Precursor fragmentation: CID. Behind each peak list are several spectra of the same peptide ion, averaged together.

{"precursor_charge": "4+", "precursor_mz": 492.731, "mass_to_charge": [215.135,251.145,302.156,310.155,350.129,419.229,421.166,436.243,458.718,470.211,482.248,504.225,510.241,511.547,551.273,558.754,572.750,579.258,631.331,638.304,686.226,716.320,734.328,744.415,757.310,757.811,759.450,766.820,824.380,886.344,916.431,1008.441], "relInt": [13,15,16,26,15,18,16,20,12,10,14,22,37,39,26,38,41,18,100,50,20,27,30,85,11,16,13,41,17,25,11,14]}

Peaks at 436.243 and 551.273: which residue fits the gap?
A difference of 115.030 is observed; it matches aspartate (D), residue mass 115.027.

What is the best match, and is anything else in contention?
HLC[+57.0215]VHSIC[+57.0215]HWSDFAAK [firm]

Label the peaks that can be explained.
y6 (638.30), b9^2 (572.75), b12^2 (766.82), b12^3 (511.55), b4 (510.24), b6 (734.33), b6-H2O (716.32), y5 (551.27), b8^2 (504.23), y4 (436.24), y7 (824.38), b12-H2O^2 (757.81), internal SDFA (421.17), b2 (251.15), internal SDF (350.13), a4 (482.25)